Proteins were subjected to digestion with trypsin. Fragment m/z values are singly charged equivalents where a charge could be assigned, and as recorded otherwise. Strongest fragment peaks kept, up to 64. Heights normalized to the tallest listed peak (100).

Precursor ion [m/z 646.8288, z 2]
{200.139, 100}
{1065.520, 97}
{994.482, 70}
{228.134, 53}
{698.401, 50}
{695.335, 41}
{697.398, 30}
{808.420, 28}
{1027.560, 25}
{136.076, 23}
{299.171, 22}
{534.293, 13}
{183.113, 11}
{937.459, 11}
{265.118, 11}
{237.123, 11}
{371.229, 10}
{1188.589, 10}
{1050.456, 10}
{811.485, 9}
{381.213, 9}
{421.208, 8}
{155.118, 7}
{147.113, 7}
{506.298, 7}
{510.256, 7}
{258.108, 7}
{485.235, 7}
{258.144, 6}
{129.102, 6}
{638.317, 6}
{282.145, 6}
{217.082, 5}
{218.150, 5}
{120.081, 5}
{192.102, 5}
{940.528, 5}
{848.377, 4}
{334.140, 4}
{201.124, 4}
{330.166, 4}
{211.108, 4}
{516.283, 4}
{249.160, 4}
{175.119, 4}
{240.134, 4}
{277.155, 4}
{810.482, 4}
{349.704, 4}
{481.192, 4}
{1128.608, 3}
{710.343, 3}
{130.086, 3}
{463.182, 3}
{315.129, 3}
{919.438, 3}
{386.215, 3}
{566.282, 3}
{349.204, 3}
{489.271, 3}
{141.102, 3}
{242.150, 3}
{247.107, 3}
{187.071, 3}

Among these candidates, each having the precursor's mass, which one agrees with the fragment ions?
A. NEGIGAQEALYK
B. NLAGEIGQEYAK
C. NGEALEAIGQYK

(B)

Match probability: 99%
What each peak is: 129.102 y(1)-H2O, 130.086 y(1)-NH3, 136.076 immonium Y, 147.113 y(1), 187.071 internal-GE, 200.139 a(2), 201.124 y(2)-NH3, 211.108 b(2)-NH3, 218.150 y(2), 228.134 b(2), 242.150 internal-LAG, 258.108 internal-QE, 282.145 b(3)-NH3, 299.171 b(3), 315.129 internal-GQE, 381.213 y(3), 485.235 b(5), 510.256 y(4), 638.317 y(5), 695.335 y(6), 808.420 y(7), 937.459 y(8), 994.482 y(9), 1065.520 y(10)